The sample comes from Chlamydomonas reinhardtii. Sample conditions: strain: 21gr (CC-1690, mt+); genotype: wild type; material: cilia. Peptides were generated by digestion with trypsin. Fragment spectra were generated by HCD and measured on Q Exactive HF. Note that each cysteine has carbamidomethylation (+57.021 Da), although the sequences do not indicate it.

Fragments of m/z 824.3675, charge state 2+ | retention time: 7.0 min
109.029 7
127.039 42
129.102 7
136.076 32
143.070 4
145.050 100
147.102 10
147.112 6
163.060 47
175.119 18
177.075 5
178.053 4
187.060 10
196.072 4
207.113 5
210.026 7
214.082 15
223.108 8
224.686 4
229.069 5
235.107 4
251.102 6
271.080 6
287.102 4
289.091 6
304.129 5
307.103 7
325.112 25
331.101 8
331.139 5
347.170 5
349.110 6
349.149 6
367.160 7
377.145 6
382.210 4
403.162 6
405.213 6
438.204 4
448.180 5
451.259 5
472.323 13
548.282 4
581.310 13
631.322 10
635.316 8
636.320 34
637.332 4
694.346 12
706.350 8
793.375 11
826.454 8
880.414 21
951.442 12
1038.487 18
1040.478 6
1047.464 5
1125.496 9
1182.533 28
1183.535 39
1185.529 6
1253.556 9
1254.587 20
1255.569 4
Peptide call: GSSYAGSSASSASSASQR (prob. 99%)
Modifications: none
Formula: C63H102N22O30
Calculated monoisotopic mass: 1646.7132 Da
Bonds covered: 11 of 17
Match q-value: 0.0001
Protein: TmcB/TmcC TPR repeats domain-containing protein (CHLRE_01g003950v5, A0A2K3E4X2)
Neutral mass: 1646.720 Da
Order not fixed by the main ion series: G1-Y4, S14-Q17
Assignments: imm Y 136.08; y1 175.12; b3-H2O 214.08; b4-H2O 377.15; b5-H2O 448.18; y5 548.28; y6 635.32; y7 706.35; y8 793.38; y9 880.41; y10 951.44; y11 1038.49; y12 1125.50; y13 1182.53; y13 iso1 1183.54; y14 1253.56